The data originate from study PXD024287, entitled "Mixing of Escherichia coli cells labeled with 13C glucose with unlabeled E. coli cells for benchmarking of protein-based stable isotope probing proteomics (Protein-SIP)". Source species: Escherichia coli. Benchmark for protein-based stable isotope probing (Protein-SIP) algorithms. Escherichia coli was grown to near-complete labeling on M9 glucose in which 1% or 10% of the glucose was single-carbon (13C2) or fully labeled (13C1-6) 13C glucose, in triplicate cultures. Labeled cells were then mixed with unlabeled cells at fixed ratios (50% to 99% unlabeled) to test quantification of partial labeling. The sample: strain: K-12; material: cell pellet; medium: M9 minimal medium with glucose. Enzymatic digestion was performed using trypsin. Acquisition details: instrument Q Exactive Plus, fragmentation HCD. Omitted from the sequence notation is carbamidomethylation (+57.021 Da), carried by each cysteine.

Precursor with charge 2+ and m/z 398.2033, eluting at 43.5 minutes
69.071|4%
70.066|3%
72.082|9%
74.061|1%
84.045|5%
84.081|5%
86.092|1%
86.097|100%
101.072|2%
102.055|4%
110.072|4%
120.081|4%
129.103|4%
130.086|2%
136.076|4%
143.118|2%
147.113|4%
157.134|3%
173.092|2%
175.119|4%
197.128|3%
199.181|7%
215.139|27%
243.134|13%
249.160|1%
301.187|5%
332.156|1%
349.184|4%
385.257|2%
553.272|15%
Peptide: IEGFSSR (prob. 0.90)
Modifications: none
Theoretical neutral mass: 794.3923 Da
Precursor mass error: -0.3 ppm
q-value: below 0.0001
Protein's organism: Escherichia coli
Neutral mass: 794.392 Da
Order not fixed by the main ion series: I1-E2, G3-F4
Assignments: {"imm. E-H2O": 84.05, "imm. L/I": 86.10, "imm. E": 102.06, "imm. F": 120.08, "y1": 175.12, "a2": 215.14, "b2": 243.13, "y3-NH3": 332.16, "y3": 349.18, "y5": 553.27}